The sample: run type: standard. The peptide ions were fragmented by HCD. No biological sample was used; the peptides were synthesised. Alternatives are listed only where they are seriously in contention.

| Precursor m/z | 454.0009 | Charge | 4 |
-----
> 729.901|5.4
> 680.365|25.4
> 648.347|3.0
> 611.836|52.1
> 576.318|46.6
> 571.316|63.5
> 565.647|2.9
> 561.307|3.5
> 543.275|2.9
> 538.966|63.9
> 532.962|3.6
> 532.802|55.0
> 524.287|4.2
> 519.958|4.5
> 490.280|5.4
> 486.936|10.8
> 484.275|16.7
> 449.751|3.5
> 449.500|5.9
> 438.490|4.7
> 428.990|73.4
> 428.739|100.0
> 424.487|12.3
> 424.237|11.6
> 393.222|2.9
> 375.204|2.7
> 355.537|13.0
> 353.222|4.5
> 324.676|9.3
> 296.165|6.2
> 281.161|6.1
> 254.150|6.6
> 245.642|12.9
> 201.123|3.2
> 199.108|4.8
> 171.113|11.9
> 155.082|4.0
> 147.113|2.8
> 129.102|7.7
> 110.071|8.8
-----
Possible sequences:
#1 TPGVVHASPPQSQRVPR: secure, 99%
Formula: C78H129N27O23; Explained intensity: 87%; Stretches of unproven order: P10-R17
Ions assigned: 110.071 Imm-H; 155.082 int PG; 171.113 a2; 199.108 b2; 254.150 int PGV; 296.165 b6^2; 355.537 y9^3; 375.204 b8^2; 393.222 int GVVH; 428.739 y16^4; 428.990 y16^4 iso1; 449.500 parent-H2O^4; 449.751 parent-H2O^4 iso1; 484.275 y8^2; 486.936 y13^3; 490.280 int PGVVH; 519.958 y14^3; 524.287 y9-NH3^2; 532.802 y9^2; 538.966 y15^3; 571.316 y16^3; 576.318 y10^2; 611.836 y11^2; 680.365 y12^2; 729.901 y13^2